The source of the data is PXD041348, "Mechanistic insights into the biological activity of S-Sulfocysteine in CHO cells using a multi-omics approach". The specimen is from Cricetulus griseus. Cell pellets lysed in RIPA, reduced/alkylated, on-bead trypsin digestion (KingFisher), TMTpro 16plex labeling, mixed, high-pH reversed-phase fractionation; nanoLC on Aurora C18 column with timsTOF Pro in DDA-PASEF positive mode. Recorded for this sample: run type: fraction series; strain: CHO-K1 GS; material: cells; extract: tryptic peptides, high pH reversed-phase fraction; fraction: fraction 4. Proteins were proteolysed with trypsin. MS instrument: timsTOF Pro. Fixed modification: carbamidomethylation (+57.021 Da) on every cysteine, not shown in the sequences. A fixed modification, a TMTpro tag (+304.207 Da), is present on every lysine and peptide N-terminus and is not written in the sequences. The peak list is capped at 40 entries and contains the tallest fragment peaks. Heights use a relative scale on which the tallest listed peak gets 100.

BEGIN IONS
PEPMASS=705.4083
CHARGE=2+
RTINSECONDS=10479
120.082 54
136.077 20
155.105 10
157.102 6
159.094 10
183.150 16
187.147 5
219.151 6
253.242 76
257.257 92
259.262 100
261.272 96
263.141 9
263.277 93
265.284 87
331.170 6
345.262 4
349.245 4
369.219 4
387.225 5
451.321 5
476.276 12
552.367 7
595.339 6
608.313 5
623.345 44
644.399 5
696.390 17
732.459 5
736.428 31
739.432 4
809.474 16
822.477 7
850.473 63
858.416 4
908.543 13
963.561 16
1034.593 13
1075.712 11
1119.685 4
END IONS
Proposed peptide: NGFLNLALPF (99%)
Elemental formula: C62[13C]7H105N13[15N]2O16; Monoisotopic mass: 1408.8039 Da; Mass error: -1.3 ppm; Share of listed intensity explained: 25%; Backbone bonds with an ion: 7 of 9; Protein match: Ubiquitin-like modifier-activating enzyme 1 (Uba1, G3IBG3); Observed mass: 1408.802 Da; Termini: one end was not made by the enzyme
Annotated peaks:
- 120.082: immonium F
- 263.141: y2
- 476.276: b2
- 623.345: b3
- 736.428: b4
- 822.477: a5
- 850.473: b5
- 963.561: b6
- 1034.593: b7